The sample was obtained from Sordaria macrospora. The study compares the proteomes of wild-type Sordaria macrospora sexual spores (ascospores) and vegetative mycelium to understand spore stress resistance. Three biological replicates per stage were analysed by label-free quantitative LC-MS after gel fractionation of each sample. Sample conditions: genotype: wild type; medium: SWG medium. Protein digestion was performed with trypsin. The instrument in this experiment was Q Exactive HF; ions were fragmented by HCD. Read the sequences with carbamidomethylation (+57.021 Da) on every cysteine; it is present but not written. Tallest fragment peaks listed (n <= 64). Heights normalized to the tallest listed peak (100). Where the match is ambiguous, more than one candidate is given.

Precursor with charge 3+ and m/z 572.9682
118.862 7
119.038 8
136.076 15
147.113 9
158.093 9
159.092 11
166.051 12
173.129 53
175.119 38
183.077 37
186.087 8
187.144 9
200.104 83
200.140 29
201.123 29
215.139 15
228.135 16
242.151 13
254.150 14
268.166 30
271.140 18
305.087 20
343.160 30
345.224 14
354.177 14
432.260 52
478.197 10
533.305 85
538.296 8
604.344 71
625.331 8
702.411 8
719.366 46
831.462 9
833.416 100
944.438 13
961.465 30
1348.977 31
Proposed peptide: AQATIASLQNDATSGLR, probability 0.99
Modified residues: none; Theoretical neutral mass: 1715.8802 Da; Error: +1.5 ppm; Intensity explained: 74%; Bonds covered: 10 of 16; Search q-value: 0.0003; Taxon: Sordaria macrospora; Neutral mass: 1715.883 Da
Fragment ions: y1-NH3+ 158.093, int(SL-CO) 173.129, y1+ 175.119, b2-NH3+ 183.077, int(TI-CO) 187.144, b2+ 200.104, int(SL) 201.123, int(TI) 215.139, int(LQ) 242.151, b3+ 271.140, y3+ 345.224, b4-H2O+ 354.177, y4+ 432.260, y5+ 533.305, b6-H2O+ 538.296, y6+ 604.344, b7-H2O+ 625.331, y7+ 719.366, y8+ 833.416, y9-NH3+ 944.438, y9+ 961.465